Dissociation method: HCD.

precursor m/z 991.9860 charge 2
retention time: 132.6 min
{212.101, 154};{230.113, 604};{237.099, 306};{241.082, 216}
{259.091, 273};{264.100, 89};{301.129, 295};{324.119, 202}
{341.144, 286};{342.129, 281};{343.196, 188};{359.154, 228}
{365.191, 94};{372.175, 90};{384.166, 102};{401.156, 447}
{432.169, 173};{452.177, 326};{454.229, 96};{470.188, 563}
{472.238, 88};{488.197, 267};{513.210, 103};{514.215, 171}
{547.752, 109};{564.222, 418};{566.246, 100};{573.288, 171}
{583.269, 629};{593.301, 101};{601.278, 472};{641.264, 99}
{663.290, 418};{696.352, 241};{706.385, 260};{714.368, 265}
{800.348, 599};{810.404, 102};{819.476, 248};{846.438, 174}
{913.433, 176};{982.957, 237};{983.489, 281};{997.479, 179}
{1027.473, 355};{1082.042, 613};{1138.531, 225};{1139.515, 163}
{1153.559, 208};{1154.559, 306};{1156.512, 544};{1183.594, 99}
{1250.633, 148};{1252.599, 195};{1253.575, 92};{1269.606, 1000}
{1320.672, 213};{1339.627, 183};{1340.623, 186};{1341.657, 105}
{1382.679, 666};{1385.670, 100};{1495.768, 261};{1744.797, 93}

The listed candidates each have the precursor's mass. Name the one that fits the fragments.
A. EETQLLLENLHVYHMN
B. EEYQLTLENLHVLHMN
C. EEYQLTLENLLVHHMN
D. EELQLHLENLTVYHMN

Answer: A, EETQLLLENLHVYHMN. The b and y ion matches total 16 for A, 5 for B, 5 for C and 7 for D.

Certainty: very strong, 99%
Matched peaks: int TQ-H2O at 212.101 | int TQ at 230.113 | b2-H2O at 241.082 | b2 at 259.091 | y2 at 264.100 | int YH at 301.129 | int ETQ-H2O at 341.144 | b3-H2O at 342.129 | int TQL at 343.196 | int ETQ at 359.154 | int NLH at 365.191 | y3 at 401.156 | int YHM at 432.169 | b4-H2O at 470.188 | int ETQL at 472.238 | b4 at 488.197 | y4 at 564.222 | a5 at 573.288 | b5-H2O at 583.269 | b5 at 601.278 | y5 at 663.290 | b6-H2O at 696.352 | b6 at 714.368 | y6 at 800.348 | y7 at 913.433 | y8 at 1027.473 | y9 at 1156.512 | y10 at 1269.606 | b11 at 1320.672 | y11 at 1382.679 | y12 at 1495.768